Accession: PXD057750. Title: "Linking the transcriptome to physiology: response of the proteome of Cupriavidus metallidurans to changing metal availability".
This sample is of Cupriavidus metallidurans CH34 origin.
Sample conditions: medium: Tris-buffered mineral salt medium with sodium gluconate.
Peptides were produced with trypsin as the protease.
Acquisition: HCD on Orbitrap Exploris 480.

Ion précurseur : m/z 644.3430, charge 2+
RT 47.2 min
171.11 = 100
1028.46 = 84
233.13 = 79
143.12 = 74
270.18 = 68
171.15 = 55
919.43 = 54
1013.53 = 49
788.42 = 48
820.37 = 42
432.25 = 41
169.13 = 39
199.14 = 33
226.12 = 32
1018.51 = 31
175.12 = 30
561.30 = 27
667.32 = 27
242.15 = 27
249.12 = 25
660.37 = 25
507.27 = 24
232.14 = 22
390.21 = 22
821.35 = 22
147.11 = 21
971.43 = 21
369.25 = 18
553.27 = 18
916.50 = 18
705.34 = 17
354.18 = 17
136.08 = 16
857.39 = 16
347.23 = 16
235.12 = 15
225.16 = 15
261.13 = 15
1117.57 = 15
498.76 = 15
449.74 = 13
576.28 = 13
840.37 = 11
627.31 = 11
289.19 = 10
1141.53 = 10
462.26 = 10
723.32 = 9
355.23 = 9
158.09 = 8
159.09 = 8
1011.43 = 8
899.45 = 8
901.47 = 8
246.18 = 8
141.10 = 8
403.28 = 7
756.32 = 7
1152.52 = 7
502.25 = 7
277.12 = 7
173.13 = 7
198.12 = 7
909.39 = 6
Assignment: AVVVVDENDTVK
Match confidence: firm, 99%
Molecular formula: C55H94N14O21; Taxon: Cupriavidus metallidurans; Order not fixed by the main ion series: A1-V2, E7-N8
Peak assignments:
- 147.11: y1
- 246.18: y2
- 347.23: y3
- 462.26: y4
- 705.34: y6
- 820.37: y7
- 919.43: y8
- 1018.51: y9
- 1117.57: y10
- 171.11: b2
- 270.18: b3
- 369.25: b4
- 143.12: a2